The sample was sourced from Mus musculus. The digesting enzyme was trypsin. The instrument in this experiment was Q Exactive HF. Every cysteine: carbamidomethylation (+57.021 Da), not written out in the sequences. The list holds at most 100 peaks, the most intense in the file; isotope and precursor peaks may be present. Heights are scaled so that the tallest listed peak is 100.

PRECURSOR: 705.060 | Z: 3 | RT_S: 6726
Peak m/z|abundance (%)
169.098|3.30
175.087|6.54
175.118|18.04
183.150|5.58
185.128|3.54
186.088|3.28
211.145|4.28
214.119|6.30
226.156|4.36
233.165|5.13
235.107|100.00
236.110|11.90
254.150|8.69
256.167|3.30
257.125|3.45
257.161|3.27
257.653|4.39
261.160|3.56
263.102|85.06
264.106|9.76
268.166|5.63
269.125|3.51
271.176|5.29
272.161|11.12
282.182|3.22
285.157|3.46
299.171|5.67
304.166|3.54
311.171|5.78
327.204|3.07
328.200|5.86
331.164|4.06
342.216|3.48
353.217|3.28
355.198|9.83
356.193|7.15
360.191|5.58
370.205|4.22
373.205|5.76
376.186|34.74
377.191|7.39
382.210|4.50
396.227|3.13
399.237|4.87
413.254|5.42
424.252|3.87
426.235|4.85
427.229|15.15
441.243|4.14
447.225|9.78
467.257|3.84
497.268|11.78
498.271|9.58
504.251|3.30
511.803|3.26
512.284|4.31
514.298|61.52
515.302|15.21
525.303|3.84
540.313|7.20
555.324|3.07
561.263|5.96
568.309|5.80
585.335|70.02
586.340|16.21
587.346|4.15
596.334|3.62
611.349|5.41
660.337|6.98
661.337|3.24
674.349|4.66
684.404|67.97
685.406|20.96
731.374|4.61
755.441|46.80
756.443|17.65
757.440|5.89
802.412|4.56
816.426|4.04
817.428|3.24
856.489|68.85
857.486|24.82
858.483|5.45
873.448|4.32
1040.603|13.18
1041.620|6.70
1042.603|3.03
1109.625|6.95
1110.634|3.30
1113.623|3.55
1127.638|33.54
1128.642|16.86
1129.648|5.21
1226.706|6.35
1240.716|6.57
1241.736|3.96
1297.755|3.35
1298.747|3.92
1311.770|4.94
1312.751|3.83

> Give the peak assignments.
175.118 y1 | 304.166 y2 | 514.298 y4 | 257.653 y4²⁺ | 585.335 y5 | 684.404 y6 | 755.441 y7 | 856.489 y8 | 1040.603 y9 | 1127.638 y10 | 1240.716 y11 | 1311.770 y12 | 263.102 b2 | 376.186 b3 | 447.225 b4 | 504.251 b5 | 561.263 b6 | 660.337 b7 | 731.374 b8 | 802.412 b9 | 873.448 b10 | 399.237 y3-H2O | 497.268 y4-NH3 | 568.309 y5-NH3 | 511.803 y9-H2O²⁺ | 1109.625 y10-H2O | 555.324 y10-H2O²⁺ | 235.107 a2 | 169.098 AP internal | 183.150 PI-CO internal | 185.128 LA internal | 186.088 AGG internal | 211.145 PI internal | 214.119 GGV internal | 233.165 FL-CO internal | 254.150 SK[+56.0262]-H2O internal | 256.167 AAI internal | 261.160 FL internal | 268.166 VAP internal | 272.161 SK[+56.0262] internal | 282.182 API internal | 285.157 AGGV internal | 299.171 LAGG internal | 327.204 AAAI internal | 355.198 SK[+56.0262]T-H2O internal | 373.205 SK[+56.0262]T internal | 236.110 a2 13C | 264.106 b2 13C | 377.191 b3 13C | 515.302 y4 13C | 586.340 y5 13C | 587.346 y5 13C2 | 661.337 b7 13C | 685.406 y6 13C | 756.443 y7 13C | 757.440 y7 13C2 | 857.486 y8 13C | 858.483 y8 13C2 | 1110.634 y10-H2O 13C | 1128.642 y10 13C | 1129.648 y10 13C2

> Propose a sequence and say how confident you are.
DFLAGGVAAAISK[+56.0262]TAVAPIER, 0.90